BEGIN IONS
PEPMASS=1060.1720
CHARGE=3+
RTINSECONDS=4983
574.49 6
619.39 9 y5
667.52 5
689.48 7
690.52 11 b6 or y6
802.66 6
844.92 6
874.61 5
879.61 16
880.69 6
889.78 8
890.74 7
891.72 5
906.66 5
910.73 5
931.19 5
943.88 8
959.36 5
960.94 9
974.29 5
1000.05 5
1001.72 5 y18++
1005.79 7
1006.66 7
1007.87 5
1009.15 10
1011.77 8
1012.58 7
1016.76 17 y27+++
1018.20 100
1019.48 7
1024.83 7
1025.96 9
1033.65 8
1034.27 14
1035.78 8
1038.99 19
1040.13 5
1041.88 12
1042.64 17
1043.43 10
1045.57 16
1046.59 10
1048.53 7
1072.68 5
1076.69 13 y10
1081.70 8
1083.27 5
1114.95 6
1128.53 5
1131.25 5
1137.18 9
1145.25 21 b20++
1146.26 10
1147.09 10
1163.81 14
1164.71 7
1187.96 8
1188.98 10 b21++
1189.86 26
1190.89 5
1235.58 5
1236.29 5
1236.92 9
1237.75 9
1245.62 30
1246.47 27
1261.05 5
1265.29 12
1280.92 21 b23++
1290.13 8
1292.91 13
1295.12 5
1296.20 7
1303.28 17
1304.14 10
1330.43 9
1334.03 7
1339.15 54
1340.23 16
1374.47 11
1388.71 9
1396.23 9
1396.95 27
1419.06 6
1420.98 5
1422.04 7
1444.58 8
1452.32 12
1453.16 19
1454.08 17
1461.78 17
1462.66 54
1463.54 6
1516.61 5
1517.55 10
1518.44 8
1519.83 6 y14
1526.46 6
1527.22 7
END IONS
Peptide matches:
* MVALM(+15.99)QEKN(+0.98)DLQLQVQSEADSLADAEER 0.20
* M(+15.99)VALMQEKN(+0.98)DLQLQVQSEADSLADAEER 0.20
* M(+15.99)VALMQEKNDLQLQVQSEADSLADAEER picked at isotope +1 0.15
* M(+15.99)VALMQEKNDLQ(+0.98)LQVQSEADSLADAEER 0.10
* other 0.35

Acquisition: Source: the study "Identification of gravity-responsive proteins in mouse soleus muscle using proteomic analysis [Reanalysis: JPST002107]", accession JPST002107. This sample is of Mus musculus origin. Proteins were subjected to digestion with trypsin. Acquisition: CID on LTQ Orbitrap Elite. Fragment m/z values are accurate only to about 0.5.